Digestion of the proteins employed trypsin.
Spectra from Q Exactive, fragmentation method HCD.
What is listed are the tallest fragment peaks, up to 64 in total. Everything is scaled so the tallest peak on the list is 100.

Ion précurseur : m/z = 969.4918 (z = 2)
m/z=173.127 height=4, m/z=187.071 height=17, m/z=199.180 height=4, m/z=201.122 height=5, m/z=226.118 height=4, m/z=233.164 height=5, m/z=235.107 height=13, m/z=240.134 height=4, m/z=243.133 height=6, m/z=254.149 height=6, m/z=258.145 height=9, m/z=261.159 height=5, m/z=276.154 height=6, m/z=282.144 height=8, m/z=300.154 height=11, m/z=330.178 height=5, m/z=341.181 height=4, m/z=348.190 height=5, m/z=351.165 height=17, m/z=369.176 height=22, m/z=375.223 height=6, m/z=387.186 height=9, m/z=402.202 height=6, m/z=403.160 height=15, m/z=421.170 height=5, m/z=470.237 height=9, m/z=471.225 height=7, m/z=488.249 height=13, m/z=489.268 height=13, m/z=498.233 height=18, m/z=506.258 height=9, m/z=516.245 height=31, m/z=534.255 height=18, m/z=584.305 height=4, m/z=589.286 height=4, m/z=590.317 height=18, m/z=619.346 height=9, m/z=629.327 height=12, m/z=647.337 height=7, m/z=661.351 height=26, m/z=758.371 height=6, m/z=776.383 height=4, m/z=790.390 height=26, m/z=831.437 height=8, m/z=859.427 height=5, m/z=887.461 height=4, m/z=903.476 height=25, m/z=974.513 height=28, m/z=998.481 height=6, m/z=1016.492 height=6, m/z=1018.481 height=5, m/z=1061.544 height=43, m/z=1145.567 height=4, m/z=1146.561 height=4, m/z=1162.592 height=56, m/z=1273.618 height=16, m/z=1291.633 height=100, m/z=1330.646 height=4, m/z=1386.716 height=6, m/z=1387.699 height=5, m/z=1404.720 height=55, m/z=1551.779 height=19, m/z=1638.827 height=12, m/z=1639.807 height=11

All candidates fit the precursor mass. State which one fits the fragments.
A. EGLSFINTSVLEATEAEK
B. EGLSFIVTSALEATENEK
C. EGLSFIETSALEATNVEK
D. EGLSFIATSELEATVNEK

Answer: C

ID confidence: near certain, 99%
Annotated peaks: {"276.154": "y2+", "375.223": "y3+", "489.268": "y4+", "590.317": "y5+", "661.351": "y6+", "790.390": "y7+", "903.476": "y8+", "974.513": "y9+", "1061.544": "y10+", "1162.592": "y11+", "1291.633": "y12+", "1404.720": "y13+", "1551.779": "y14+", "1638.827": "y15+", "187.071": "b2+", "300.154": "b3+", "387.186": "b4+", "534.255": "b5+", "647.337": "b6+", "776.383": "b7+", "258.145": "y2-H2O+", "1145.567": "y11-NH3+", "1273.618": "y12-H2O+", "1386.716": "y13-H2O+", "1387.699": "y13-NH3+", "282.144": "b3-H2O+", "369.176": "b4-H2O+", "516.245": "b5-H2O+", "629.327": "b6-H2O+", "758.371": "b7-H2O+", "859.427": "b8-H2O+", "1330.646": "b13-H2O+", "506.258": "a5+", "619.346": "a6+", "173.127": "internal-LS-CO", "201.122": "internal-LS", "233.164": "internal-FI-CO", "235.107": "internal-SF", "243.133": "internal-IE", "261.159": "internal-FI", "330.178": "internal-LSF-H2O", "348.190": "internal-LSF", "1146.561": "y11-NH3+ 13C"}